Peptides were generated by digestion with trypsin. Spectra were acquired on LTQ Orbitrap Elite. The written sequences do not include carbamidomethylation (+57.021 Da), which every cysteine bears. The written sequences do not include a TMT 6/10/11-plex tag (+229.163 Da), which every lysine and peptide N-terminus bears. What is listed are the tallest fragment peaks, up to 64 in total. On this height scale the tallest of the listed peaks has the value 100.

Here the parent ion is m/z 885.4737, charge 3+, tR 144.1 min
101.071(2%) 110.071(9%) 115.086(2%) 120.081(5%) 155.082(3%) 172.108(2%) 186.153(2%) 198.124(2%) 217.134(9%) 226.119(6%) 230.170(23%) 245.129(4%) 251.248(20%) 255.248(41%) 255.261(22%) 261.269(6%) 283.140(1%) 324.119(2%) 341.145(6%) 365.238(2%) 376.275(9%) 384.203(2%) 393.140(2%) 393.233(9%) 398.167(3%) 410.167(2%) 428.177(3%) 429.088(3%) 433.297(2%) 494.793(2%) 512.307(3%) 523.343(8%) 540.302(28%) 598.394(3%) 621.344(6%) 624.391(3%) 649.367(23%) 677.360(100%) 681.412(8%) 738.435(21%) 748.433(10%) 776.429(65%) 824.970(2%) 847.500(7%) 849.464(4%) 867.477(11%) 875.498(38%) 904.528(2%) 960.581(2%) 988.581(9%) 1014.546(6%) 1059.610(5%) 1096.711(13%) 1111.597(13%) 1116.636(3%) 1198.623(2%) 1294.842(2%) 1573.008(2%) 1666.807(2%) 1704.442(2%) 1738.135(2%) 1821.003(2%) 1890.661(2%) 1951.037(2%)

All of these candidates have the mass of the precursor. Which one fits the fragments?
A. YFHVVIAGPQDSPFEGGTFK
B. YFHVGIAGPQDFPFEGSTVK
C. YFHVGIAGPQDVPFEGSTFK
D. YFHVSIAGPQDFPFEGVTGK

A, peptide YFHVVIAGPQDSPFEGGTFK. b and y ions matched: 18 for A, 5 for B, 7 for C and 6 for D.

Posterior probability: 99%
Assigned peaks: 101.071 (imm(Q)); 110.071 (imm(H)); 120.081 (imm(F)); 155.082 (internal GP); 198.124 (internal PQ-CO); 217.134 (internal PF-CO); 226.119 (internal PQ); 230.170 (whole tag); 245.129 (internal PF); 283.140 (internal GPQ); 341.145 (internal PQD); 365.238 (a1); 376.275 (y1); 384.203 (internal FHV); 393.233 (b1); 398.167 (internal GPQD); 428.177 (internal PQDS); 494.793 (b6 2+); 512.307 (a2); 523.343 (y2); 540.302 (b2); 624.391 (y3); 649.367 (a3); 677.360 (b3); 681.412 (y4); 738.435 (y5); 748.433 (a4); 776.429 (b4); 847.500 (a5); 849.464 (y6-H2O); 867.477 (y6); 875.498 (b5); 960.581 (a6); 988.581 (b6); 1014.546 (y7); 1059.610 (b7); 1111.597 (y8); 1116.636 (b8); 1198.623 (y9)